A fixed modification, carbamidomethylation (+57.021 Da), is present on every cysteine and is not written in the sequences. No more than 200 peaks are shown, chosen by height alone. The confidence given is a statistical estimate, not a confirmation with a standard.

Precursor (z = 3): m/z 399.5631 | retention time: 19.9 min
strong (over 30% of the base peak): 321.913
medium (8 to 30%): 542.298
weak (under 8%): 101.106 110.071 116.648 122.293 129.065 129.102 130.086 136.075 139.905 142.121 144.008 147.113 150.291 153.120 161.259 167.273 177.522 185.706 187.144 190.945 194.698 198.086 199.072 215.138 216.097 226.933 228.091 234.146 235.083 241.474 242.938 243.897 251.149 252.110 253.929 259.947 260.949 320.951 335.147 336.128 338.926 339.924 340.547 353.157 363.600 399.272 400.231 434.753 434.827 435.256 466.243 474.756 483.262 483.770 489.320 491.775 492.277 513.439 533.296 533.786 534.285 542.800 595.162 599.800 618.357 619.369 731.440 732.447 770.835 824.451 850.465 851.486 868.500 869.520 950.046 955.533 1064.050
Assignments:
147.113 → y1 +K
234.146 → y2 +S
489.320 → y4 +RV
618.357 → y5 +E
731.440 → y6 +L
868.500 → y7 +H
434.753 → y7++
491.775 → y8++ +N
542.298 → y9++ +T
215.138 → b2 +IT
466.243 → b4 +NH
129.102 → y1-H2O
130.086 → y1-NH3
483.262 → y8-NH3++
533.296 → y9-H2O++
533.786 → y9-NH3++
187.144 → a2
335.147 → TNH-H2O internal
353.157 → TNH internal
101.106 → imm(K)
110.071 → imm(H)
435.256 → y7++ isotope
492.277 → y8++ isotope
534.285 → y9-NH3++ isotope
542.800 → y9++ isotope
732.447 → y6 isotope
Possible peptides: {"ITNHLERVSK": "near certain"}
Mods: none; Mass error: +0.1 ppm; From protein: CDK2-associated and cullin domain-containing protein 1 (CACUL1, Q86Y37); Species: Homo sapiens

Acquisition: In terms of species, the sample is from Homo sapiens. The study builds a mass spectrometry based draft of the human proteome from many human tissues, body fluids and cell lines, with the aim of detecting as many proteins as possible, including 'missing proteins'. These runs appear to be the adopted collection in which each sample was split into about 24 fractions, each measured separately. For digestion, trypsin was used. The fragmentation method was HCD.